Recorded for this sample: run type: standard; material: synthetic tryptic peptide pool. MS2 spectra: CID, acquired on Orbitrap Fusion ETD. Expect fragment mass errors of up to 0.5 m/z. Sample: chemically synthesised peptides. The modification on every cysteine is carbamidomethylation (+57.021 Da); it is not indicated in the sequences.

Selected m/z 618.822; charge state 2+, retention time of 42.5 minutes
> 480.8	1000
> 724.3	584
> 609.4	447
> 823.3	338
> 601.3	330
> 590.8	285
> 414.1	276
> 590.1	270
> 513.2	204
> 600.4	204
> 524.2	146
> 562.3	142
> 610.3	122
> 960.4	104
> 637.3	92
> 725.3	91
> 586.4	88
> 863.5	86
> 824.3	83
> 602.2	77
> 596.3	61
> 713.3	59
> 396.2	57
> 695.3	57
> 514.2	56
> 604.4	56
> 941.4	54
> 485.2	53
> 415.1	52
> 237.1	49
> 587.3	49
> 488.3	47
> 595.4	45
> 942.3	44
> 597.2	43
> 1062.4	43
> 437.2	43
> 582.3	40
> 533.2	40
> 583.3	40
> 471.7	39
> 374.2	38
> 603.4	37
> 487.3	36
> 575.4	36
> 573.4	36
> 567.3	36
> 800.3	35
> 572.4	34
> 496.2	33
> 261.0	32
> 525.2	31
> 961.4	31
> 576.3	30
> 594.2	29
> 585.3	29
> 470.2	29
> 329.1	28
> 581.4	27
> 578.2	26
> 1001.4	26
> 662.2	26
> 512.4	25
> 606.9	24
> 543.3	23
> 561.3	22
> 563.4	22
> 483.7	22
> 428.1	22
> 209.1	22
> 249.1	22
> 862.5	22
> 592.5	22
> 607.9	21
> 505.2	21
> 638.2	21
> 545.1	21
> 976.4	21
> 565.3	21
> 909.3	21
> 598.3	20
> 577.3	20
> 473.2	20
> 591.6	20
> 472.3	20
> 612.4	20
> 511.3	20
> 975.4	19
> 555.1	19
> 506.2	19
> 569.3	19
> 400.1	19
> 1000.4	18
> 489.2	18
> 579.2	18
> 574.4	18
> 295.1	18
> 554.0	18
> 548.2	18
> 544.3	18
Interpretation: LYHVSISFDR
Posterior probability: 0.99
Mods: none
Theoretical neutral mass: 1235.6299 Da
Intensity explained: 58%
Bonds covered: 8 of 9
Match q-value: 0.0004
Precursor neutral mass: 1235.629 Da
Fragment annotation: y8++ (480.8) | y6 (724.3) | p-H2O++ (609.4) | y7 (823.3) | b3 (414.1) | b4 (513.2) | b5 (600.4) | y4 (524.2) | y9++ (562.3) | y8 (960.4) | y5 (637.3) | y6 isotope (725.3) | y7 isotope (824.3) | b6 (713.3) | b3-H2O (396.2) | b6-H2O (695.3) | b4 isotope (514.2) | a4 (485.2) | b3 isotope (415.1) | b9 (1062.4) | y3 (437.2) | b5-H2O (582.3) | b7 (800.3) | y4 isotope (525.2) | y8 isotope (961.4) | a2 (249.1) | y5 isotope (638.2)